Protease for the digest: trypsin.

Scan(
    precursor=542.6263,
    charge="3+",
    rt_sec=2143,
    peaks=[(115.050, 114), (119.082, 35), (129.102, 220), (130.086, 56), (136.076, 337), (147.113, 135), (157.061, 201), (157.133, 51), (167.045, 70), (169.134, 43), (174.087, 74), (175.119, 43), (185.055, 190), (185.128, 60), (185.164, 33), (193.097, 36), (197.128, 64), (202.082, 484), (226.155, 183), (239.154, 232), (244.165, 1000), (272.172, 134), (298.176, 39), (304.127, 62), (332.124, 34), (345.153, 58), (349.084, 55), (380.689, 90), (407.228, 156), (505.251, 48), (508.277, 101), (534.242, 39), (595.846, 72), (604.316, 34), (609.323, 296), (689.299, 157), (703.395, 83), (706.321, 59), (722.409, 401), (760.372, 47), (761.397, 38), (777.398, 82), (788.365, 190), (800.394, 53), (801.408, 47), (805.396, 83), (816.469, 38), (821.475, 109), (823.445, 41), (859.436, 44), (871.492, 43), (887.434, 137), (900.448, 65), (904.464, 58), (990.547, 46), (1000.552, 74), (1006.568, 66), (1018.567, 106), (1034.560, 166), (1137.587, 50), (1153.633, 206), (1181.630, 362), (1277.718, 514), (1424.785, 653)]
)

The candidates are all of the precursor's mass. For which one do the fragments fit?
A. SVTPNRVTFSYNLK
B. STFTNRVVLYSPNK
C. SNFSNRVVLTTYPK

C
For the b and y ions, the match counts are 1 for A, 3 for B and 14 for C.

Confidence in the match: 99%
Fragment matches: 129.102: y1-H2O+, 130.086: y1-NH3+, 136.076: imm(Y), 147.113: y1+, 174.087: a2+, 185.055: b2-NH3+, 202.082: b2+, 226.155: y2-H2O+, 244.165: y2+, 332.124: b3-NH3+, 345.153: b6-NH3++, 407.228: y3+, 505.251: internal FSNR, 508.277: y4+, 595.846: y10++, 609.323: y5+, 689.299: b6-NH3+, 706.321: b6+, 722.409: y6+, 761.397: y13-NH3++, 777.398: a7+, 788.365: b7-NH3+, 805.396: b7+, 821.475: y7+, 887.434: b8-NH3+, 904.464: b8+, 1277.718: y11+, 1424.785: y12+